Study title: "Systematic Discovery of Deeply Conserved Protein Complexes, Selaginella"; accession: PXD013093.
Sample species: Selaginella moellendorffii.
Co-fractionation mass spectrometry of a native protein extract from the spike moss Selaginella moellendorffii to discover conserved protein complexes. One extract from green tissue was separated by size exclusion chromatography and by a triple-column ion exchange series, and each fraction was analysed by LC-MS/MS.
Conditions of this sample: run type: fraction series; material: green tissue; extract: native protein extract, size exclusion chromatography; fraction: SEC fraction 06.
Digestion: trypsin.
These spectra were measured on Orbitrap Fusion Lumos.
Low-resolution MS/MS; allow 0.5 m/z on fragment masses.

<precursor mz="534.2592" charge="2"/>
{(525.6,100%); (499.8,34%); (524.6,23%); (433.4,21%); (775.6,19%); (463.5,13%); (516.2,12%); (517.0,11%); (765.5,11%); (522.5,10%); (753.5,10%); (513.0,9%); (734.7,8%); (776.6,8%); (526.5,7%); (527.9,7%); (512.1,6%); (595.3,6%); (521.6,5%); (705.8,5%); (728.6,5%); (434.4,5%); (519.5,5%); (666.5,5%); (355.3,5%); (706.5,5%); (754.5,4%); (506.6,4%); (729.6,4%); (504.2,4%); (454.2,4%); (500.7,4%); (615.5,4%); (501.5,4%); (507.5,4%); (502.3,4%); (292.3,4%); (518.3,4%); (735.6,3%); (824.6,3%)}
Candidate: AATASADFSAR (high, 99%)
Chemical formula: C44H70N14O17; Error: -0.5 ppm; Intensity explained: 35%; Backbone bonds with an ion: 4 of 10; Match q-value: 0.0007; Measured neutral mass: 1066.504 Da
Explained peaks:
{(525.6,100%) <prec-H2O++>; (499.8,34%) <n/a>; (524.6,23%) <n/a>; (433.4,21%) <n/a>; (775.6,19%) <n/a>; (463.5,13%) <y9++ or y4-NH3>; (516.2,12%) <n/a>; (517.0,11%) <n/a>; (765.5,11%) <n/a>; (522.5,10%) <n/a>; (753.5,10%) <y7>; (513.0,9%) <n/a>; (734.7,8%) <n/a>; (776.6,8%) <n/a>; (526.5,7%) <n/a>; (527.9,7%) <n/a>; (512.1,6%) <n/a>; (595.3,6%) <y5>; (521.6,5%) <n/a>; (705.8,5%) <n/a>; (728.6,5%) <n/a>; (434.4,5%) <n/a>; (519.5,5%) <n/a>; (666.5,5%) <y6>; (355.3,5%) <n/a>; (706.5,5%) <n/a>; (754.5,4%) <y7 iso1>; (506.6,4%) <n/a>; (729.6,4%) <n/a>; (504.2,4%) <n/a>; (454.2,4%) <n/a>; (500.7,4%) <n/a>; (615.5,4%) <n/a>; (501.5,4%) <n/a>; (507.5,4%) <n/a>; (502.3,4%) <n/a>; (292.3,4%) <n/a>; (518.3,4%) <n/a>; (735.6,3%) <n/a>; (824.6,3%) <y8>}